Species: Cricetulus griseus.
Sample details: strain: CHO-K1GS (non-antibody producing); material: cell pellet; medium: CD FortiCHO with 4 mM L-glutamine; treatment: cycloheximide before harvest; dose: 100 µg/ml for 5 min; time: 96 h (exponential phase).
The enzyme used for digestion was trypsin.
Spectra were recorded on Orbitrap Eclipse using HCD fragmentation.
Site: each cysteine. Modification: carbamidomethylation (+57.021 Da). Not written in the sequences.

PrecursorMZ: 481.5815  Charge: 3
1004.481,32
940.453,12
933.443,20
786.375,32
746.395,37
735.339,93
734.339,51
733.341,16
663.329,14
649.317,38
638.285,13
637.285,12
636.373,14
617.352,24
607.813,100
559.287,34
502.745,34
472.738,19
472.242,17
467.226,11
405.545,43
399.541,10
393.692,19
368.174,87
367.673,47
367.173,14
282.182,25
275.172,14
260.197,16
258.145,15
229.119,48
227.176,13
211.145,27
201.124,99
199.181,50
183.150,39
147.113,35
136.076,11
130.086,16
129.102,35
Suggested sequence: VEPLAFHGTSEQK
How sure: high, 99%
Could also be: -
Chemical formula: C64H99N17O21
Calculated mass: 1441.7201 Da
Error: +1.7 ppm
Share of listed intensity explained: 57%
Bonds covered: 8 of 12
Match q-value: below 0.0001
Order not fixed by the main ion series: V1-E2, G8-E11
Fragment assignments:
129.102 → y1-H2O
130.086 → y1-NH3
147.113 → y1
183.150 → PL-CO internal
201.124 → a2
211.145 → PL internal
229.119 → b2
258.145 → y2-NH3
275.172 → y2
282.182 → PLA internal
393.692 → y7^2+
405.545 → y11^3+
467.226 → y8^2+
502.745 → y9^2+
559.287 → y10^2+
607.813 → y11^2+
649.317 → y6
663.329 → y12-H2O^2+
786.375 → y7
933.443 → y8
1004.481 → y9